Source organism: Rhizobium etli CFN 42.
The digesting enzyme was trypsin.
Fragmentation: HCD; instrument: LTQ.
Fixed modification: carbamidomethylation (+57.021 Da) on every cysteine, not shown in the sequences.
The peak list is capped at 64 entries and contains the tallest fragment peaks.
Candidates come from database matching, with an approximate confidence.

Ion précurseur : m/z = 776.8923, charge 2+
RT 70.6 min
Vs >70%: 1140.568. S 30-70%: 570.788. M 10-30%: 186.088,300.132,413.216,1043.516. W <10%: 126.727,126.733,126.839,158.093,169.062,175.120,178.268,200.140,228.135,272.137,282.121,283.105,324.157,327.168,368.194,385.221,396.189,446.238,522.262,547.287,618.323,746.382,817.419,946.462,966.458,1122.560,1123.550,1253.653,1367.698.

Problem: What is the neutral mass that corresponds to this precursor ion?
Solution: Mass (neutral) 1551.770 Da, computed as (m/z − 1.00728) × 2.

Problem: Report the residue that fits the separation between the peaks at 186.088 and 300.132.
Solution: Measured gap 114.044 versus residue mass 114.043: a match to asparagine (N).

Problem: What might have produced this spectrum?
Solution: NANLPPEAQATGVDR
Reliability: near certain
Competing matches: n/a

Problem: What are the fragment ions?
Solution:
158.093 a2
169.062 b2-NH3
175.120 y1
186.088 b2
200.140 int(NL-CO)
228.135 int(NL)
272.137 a3
282.121 b3-H2O
283.105 b3-NH3
300.132 b3
324.157 int(PPE)
385.221 a4
396.189 b4-NH3
413.216 b4
446.238 y4
522.262 y10^2
547.287 y5
570.788 y11^2
618.323 y6
746.382 y7
817.419 y8
946.462 y9
1043.516 y10
1122.560 y11-H2O
1123.550 y11-NH3
1140.568 y11
1253.653 y12
1367.698 y13

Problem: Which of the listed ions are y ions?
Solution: y1, y4, y5, y6, y7, y8, y9, y10, y11, y12 and y13.

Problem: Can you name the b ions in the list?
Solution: b2, b3 and b4.

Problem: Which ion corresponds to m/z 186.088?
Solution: For m/z 186.088, the assignment is b2: the first 2 residues (NA), charge 1+.